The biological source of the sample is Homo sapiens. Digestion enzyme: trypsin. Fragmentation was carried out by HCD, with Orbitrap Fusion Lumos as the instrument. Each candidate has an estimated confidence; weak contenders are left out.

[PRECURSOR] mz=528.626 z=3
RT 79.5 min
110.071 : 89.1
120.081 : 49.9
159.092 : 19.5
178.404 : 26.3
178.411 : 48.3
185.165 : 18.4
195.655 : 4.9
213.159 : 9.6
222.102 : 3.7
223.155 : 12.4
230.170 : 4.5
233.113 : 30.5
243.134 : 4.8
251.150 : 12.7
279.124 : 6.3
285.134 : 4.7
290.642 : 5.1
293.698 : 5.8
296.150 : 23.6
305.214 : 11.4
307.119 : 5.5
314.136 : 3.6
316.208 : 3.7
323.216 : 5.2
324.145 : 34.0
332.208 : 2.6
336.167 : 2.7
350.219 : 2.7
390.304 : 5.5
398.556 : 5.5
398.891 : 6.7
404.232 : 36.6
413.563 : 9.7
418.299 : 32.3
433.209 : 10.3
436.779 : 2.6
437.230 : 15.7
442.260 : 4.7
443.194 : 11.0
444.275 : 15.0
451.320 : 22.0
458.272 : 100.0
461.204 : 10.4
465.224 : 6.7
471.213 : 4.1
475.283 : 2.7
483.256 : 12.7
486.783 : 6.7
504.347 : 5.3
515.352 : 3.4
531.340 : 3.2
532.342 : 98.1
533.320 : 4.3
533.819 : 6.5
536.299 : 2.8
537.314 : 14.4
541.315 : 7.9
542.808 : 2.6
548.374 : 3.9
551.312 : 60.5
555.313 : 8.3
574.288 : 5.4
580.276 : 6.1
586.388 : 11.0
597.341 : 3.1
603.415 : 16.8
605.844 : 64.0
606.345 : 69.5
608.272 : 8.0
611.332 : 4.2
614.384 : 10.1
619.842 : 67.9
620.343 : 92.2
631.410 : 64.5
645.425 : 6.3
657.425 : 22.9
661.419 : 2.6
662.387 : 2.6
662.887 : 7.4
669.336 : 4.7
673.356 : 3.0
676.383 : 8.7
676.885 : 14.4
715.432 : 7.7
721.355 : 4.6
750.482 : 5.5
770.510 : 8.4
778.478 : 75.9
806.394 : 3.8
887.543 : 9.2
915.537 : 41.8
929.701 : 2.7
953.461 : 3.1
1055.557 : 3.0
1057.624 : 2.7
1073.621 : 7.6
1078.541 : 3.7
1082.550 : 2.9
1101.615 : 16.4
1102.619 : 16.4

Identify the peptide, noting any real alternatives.
(tmtpro)-LNVFHWHLVD
Est. probability: 99%
Competing matches: nothing close

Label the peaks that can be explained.
110.07,imm(H)
120.08,imm(F)
159.09,imm(W)
185.17,internal LV-CO
213.16,internal LV
223.16,internal HL-CO
233.11,y2
251.15,internal HL
285.13,internal FH
296.15,internal HW-CO
305.21,cleaved tag
324.15,internal HW
350.22,internal HLV
390.30,a1
418.30,b1
437.23,internal WHL
458.27,b5²⁺
461.20,internal HWH
471.21,internal FHW
483.26,y4
504.35,a2
532.34,b2
536.30,internal WHLV
551.31,b6²⁺
574.29,internal HWHL
603.42,a3
608.27,internal FHWH
611.33,b7-NH3²⁺
614.38,b3-NH3
619.84,b7²⁺
620.34,b7²⁺ iso1
631.41,b3
669.34,y5
676.38,b8²⁺
676.89,b8²⁺ iso1
750.48,a4
778.48,b4
806.39,y6
887.54,a5
915.54,b5
953.46,y7
1073.62,a6
1101.62,b6
1102.62,b6 iso1

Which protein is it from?
Beta-hexosaminidase subunit alpha (HEXA, P06865), residues 198 to 207.

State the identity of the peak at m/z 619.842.
m/z 619.842 corresponds to b7²⁺, i.e. the first 7 residues (LNVFHWH), charge 2+.